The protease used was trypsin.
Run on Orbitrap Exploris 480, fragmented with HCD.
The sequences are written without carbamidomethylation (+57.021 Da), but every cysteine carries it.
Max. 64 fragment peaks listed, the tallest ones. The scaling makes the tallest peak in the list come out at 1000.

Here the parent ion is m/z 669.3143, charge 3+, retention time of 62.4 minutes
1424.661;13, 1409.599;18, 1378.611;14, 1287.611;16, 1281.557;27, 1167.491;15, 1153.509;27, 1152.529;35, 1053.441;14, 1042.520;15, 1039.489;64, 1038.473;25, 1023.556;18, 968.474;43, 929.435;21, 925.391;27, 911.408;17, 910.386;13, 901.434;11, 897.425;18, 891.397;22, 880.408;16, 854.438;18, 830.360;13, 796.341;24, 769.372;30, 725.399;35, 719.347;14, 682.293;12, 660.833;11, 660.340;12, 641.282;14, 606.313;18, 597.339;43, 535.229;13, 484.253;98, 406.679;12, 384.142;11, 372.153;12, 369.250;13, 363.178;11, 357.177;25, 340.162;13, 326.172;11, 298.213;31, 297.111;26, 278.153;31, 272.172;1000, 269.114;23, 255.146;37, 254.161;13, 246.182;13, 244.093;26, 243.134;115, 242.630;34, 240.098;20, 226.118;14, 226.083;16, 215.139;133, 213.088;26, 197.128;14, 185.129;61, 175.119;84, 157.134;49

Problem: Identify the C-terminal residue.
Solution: That is arginine (R).

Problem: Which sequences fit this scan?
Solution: LENPQHGN[Deamidated]FNEQLPDPR
Confidence: fairly high

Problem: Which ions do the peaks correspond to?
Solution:
- y1, 175.119
- int. PD, 213.088
- a2, 215.139
- int. EN-H2O, 226.083
- int. PQ, 226.118
- y4++, 242.630
- b2, 243.134
- int. EN, 244.093
- y2-H2O, 254.161
- y2-NH3, 255.146
- y2, 272.172
- int. LPD, 326.172
- int. NPQ, 340.162
- b3, 357.177
- int. PQH, 363.178
- int. NEQ, 372.153
- y4, 484.253
- int. PQHGN[Deamidated], 535.229
- y5, 597.339
- b11++, 641.282
- int. PQHGN[Deamidated]F, 682.293
- b6, 719.347
- y6, 725.399
- y7, 854.438
- b8, 891.397
- y8, 968.474
- b9, 1038.473
- b11, 1281.557
- y11, 1287.611
- b12, 1409.599
- y12, 1424.661

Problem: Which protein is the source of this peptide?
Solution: Vitellogenin (VG, Q27309), residues 80 to 96; it is shared, with other genes numbering 1.

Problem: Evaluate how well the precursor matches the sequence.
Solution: The calculated value is m/z 669.3169, and the resulting error is -3.9 ppm.